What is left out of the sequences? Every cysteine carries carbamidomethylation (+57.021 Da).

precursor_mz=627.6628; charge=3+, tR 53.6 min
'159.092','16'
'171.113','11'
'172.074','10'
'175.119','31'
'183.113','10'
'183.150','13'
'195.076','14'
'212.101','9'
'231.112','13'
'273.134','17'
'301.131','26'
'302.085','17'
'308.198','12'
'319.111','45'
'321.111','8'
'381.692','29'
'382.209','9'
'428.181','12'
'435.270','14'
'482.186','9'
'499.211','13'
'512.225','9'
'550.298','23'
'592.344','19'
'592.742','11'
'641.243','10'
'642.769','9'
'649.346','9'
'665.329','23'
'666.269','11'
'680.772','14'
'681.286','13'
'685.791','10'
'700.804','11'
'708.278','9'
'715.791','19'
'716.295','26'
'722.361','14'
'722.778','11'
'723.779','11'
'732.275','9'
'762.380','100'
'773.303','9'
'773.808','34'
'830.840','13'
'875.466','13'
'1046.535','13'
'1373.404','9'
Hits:
1. NWNPPLLGNLPDDFLR | 0.99
Modifications: none | Cleavages seen: 10 of 15 | From protein: CUE domain-containing protein 1 (CUEDC1, Q9NWM3) | Protein's organism: Homo sapiens | Observed mass: 1879.967 Da | Order not shown by the fragments: N1-W2, N3-P4, P5-L6, G8-N9, F14-L15
Ions assigned: immonium W 159.092; internal LG 171.113; y1 175.119; internal NP 212.101; a2 273.134; b2 301.131; internal PPL 308.198; y6^2 381.692; internal GNLP 382.209; y3 435.270; b4 512.225; y4 550.298; internal PPLLGN 592.344; y5 665.329; b6 722.361; y6 762.380; y7 875.466; y9 1046.535

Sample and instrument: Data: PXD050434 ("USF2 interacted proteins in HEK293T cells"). Sampled organism(s): Homo sapiens. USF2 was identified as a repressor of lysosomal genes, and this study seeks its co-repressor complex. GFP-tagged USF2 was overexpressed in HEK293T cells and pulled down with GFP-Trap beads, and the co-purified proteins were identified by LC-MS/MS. Sample conditions: strain: HEK293T; material: cells; genotype: overexpression of GFP-USF2; treatment: GFP-Trap pull-down (bait GFP-USF2); extract: GFP-Trap eluate. The proteins were cleaved with trypsin. Tandem mass spectra were obtained on Orbitrap Exploris 240 by means of HCD fragmentation.